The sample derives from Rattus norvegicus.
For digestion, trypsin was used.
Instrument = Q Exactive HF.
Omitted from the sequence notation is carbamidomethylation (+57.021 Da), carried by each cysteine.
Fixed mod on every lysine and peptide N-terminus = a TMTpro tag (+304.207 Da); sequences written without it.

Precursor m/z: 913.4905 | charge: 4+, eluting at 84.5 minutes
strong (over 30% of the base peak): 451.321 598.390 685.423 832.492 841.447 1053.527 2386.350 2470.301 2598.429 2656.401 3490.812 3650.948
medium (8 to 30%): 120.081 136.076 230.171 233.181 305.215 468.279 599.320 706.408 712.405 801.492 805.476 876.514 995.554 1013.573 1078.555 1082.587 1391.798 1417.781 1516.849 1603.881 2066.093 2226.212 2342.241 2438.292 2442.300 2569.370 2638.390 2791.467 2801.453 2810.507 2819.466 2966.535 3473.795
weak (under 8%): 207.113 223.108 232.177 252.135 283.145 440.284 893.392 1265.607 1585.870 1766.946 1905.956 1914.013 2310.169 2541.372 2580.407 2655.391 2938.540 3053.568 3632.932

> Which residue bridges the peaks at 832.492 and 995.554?
The gap comes to 163.062. The residue that fits is tyrosine (Y), residue mass 163.063.

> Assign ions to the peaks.
451.321 = y1; 598.390 = y2; 685.423 = y3; 832.492 = y4; 995.554 = y5; 1082.587 = y6; 1585.870 = y10; 2386.350 = y14; 2598.429 = y16; 2810.507 = y18; 468.279 = b1; 599.320 = b2; 712.405 = b3; 841.447 = b4; 1053.527 = b6; 1265.607 = b8; 2066.093 = b12; 2342.241 = b14; 2470.301 = b15; 2569.370 = b16; 2656.401 = b17; 2819.466 = b18; 2966.535 = b19; 3053.568 = b20; 2580.407 = y16-H2O; 2638.390 = b17-H2O; 2801.453 = b18-H2O; 440.284 = a1; 2442.300 = a15; 2541.372 = a16; 2791.467 = a18; 2938.540 = a19; 3650.948 = prec; 801.492 = int(PDKR); 1013.573 = int(PDPDKR); 120.081 = F immonium; 136.076 = Y immonium; 305.215 = cleaved tag

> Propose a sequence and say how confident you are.
YMLEPDPDKRPDIYQVSYFSFK
Certainty: 99%

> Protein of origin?
AP2-associated protein kinase 1 (Aak1, P0C1X8), residues 291 to 312 (shared; other genes: 1).

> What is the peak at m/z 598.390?
The ion y2 gives the peak at m/z 598.390; it corresponds to the last 2 residues (FK), charge 1+.

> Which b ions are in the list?
b1, b2, b3, b4, b6, b8, b12, b14, b15, b16, b17, b18, b19 and b20.